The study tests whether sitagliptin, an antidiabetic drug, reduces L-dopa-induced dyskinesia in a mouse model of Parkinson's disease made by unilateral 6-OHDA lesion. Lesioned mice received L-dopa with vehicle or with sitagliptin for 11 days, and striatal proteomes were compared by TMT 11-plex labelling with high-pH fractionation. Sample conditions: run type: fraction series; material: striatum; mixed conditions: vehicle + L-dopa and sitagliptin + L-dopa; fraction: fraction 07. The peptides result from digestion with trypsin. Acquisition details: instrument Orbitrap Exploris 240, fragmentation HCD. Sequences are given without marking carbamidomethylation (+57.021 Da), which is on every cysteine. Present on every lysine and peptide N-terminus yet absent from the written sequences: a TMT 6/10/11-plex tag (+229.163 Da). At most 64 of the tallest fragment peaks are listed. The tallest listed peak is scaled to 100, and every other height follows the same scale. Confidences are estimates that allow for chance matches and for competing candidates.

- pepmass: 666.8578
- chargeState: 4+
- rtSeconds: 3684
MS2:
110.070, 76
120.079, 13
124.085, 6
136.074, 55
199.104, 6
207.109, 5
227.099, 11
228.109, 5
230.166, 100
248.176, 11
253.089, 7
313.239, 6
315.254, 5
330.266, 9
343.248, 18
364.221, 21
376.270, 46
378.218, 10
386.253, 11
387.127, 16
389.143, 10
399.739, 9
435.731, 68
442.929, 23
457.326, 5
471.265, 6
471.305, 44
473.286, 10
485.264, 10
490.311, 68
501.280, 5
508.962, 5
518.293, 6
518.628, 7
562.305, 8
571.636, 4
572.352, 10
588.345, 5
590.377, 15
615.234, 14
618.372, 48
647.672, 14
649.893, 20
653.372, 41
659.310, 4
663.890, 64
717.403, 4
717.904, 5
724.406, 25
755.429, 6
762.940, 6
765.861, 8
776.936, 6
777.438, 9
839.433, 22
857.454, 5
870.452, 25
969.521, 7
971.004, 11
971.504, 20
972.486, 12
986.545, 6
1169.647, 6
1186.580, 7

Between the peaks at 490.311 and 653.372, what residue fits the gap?
It works out to 163.061, which fits tyrosine (Y) (residue mass 163.063).

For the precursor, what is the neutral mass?
It comes to 2663.402 Da, via (m/z − 1.00728) × 4.

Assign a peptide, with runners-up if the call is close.
LQFHN(+0.98)VKPECLDAYNK (99%)

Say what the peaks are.
Imm-H 110.070, Imm-F 120.079, Imm-Y 136.074, internal-PE-CO 199.104, internal-PE 227.099, intact tag 230.166, internal-HN(+0.98) 253.089, a1+ 315.254, b1+ 343.248, y1+ 376.270, b4++ 378.218, internal-PEC 387.127, internal-CLD 389.143, b5++ 435.731, b7+++ 442.929, internal-VK 457.326, b2+ 471.305, y2-NH3+ 473.286, b6++ 485.264, y2+ 490.311, b9+++ 518.293, b9+++ M+1 518.628, b10+++ 571.636, internal-N(+0.98)VK 572.352, a3+ 590.377, internal-PECLD 615.234, b3+ 618.372, b12+++ 647.672, y3+ 653.372, b7++ 663.890, y4+ 724.406, b4+ 755.429, b9++ 776.936, b9++ M+1 777.438, y5+ 839.433, b5+ 870.452, b6+ 969.521, b12++ 971.004, b12++ M+1 971.504

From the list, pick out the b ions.
b1, b2, b3, b4, b5, b6, b7, b9, b10 and b12.

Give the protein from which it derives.
Protein NipSnap homolog 2 (Nipsnap2, O55126), residues 71 to 86.

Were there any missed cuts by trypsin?
Count: 0.